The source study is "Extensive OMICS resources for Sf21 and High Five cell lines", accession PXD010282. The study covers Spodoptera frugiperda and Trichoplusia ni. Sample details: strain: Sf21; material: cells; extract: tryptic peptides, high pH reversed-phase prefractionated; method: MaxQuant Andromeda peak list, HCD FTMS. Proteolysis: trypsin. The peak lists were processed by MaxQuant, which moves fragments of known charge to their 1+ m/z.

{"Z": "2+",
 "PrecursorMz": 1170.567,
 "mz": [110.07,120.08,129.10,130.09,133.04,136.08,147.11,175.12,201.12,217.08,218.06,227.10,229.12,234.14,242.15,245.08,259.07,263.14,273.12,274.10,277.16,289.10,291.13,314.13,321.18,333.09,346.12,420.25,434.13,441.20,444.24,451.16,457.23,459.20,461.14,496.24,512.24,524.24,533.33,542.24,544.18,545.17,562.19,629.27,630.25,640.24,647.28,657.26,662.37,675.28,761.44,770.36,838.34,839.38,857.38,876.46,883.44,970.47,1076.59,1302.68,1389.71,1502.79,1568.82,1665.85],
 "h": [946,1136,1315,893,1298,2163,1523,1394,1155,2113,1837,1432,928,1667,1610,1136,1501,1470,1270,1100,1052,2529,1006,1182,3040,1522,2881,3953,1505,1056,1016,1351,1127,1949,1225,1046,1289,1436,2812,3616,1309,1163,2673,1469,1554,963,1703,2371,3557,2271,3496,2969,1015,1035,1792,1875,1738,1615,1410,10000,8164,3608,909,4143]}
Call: TDGC[Carbamidomethyl]QIYLSPESLDVEIVSSK (99%)
Modified residues: carbamidomethylation on C4
Explained intensity: 76%
Bonds covered: 17 of 20
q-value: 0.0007
Neutral mass: 2339.119 Da
Order not shown by the fragments: T1-D2, P10-E11, S12-L13
Assignments: 129.10 y1-H2O | 130.09 y1-NH3 | 133.04 imm C(cam) | 136.08 imm Y | 147.11 y1 | 201.12 LS internal | 217.08 b2 | 218.06 GC[Carbamidomethyl] internal | 227.10 PE internal | 229.12 LD internal | 234.14 y2 | 242.15 QI internal | 274.10 b3 | 277.16 IY internal | 289.10 C[Carbamidomethyl]Q internal | 314.13 SPE internal | 321.18 y3 | 333.09 DGC[Carbamidomethyl] internal | 346.12 GC[Carbamidomethyl]Q internal | 420.25 y4 | 434.13 b4 | 457.23 LDVE internal | 459.20 GC[Carbamidomethyl]QI internal | 461.14 DGC[Carbamidomethyl]Q internal | 533.33 y5 | 542.24 PESLD internal | 544.18 b5-H2O | 545.17 b5-NH3 | 562.19 b5 | 647.28 a6 | 657.26 b6-H2O | 662.37 y6 | 675.28 b6 | 761.44 y7 | 838.34 b7 | 876.46 y8 | 1076.59 y10 | 1302.68 y12 | 1389.71 y13 | 1502.79 y14 | 1665.85 y15